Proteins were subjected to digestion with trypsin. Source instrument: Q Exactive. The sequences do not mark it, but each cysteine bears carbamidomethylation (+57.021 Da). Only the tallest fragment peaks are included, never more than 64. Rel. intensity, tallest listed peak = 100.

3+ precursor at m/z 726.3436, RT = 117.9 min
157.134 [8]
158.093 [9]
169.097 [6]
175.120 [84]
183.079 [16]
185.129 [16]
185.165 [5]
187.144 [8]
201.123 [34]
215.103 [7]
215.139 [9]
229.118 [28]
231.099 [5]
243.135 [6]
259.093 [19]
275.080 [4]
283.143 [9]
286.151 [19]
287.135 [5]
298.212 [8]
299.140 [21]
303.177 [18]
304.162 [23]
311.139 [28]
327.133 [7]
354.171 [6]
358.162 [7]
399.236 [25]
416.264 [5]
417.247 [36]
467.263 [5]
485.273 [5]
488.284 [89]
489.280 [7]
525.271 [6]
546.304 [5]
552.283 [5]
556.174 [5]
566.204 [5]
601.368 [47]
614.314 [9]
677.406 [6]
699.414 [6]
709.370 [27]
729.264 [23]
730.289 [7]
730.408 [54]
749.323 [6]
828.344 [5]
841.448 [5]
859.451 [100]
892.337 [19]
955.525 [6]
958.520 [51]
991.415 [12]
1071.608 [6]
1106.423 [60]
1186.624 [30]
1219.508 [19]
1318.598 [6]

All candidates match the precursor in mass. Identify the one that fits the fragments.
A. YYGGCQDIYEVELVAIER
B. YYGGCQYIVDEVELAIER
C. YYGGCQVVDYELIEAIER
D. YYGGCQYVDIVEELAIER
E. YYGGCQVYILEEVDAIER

D, sequence YYGGCQYVDIVEELAIER.

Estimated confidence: very high, 99%
Fragment matches: {"int(LA-CO)": 157.134, "y1-NH3": 158.093, "y1": 175.120, "int(LA)": 185.129, "int(DI-CO)": 201.123, "int(VD)": 215.103, "int(EL-CO)": 215.139, "int(DI)": 229.118, "int(EE-CO)": 231.099, "int(EL)": 243.135, "int(EE)": 259.093, "int(GGC)": 275.080, "y2-H2O": 286.151, "y2-NH3": 287.135, "int(LAI)": 298.212, "a2": 299.140, "y2": 304.162, "b2": 327.133, "int(VEE)": 358.162, "y3-H2O": 399.236, "y3": 417.247, "y4": 488.284, "y5": 601.368, "b6": 729.264, "y6": 730.408, "y7-H2O": 841.448, "y7": 859.451, "b7": 892.337, "y8": 958.520, "b8": 991.415, "y9": 1071.608, "b9": 1106.423, "y10": 1186.624, "b10": 1219.508, "b11": 1318.598}